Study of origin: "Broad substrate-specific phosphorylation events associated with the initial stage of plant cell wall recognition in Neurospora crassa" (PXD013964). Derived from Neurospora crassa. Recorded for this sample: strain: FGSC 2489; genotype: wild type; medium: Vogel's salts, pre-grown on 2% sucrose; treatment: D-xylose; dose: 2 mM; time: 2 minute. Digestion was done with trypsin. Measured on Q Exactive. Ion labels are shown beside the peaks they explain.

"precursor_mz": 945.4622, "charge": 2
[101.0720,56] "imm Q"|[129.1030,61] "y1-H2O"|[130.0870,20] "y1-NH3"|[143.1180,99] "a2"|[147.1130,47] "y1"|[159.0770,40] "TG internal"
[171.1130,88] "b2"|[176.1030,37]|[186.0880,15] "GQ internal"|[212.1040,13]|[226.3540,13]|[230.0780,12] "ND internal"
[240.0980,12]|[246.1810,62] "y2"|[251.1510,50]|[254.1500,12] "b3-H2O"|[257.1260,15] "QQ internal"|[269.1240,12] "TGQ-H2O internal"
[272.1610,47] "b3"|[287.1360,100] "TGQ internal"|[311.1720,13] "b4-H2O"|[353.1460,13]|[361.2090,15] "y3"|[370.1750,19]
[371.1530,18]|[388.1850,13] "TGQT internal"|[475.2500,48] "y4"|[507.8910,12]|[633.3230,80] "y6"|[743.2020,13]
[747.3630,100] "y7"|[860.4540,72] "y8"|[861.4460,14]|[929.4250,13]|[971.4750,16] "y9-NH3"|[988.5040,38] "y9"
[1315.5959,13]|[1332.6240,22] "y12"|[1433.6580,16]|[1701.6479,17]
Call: AVTGQTSEQQLNSANDVK
Conf.: 99%
Modifications: none
Chemical formula: C76H128N24O32
Mass error: -1.5 ppm
Intensity explained: 80%
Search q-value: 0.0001
Protein's organism: Neurospora crassa
Observed mass: 1888.910 Da
Residues the ladder does not order: A1-V2, G4-T6, S7-Q9, S13-A14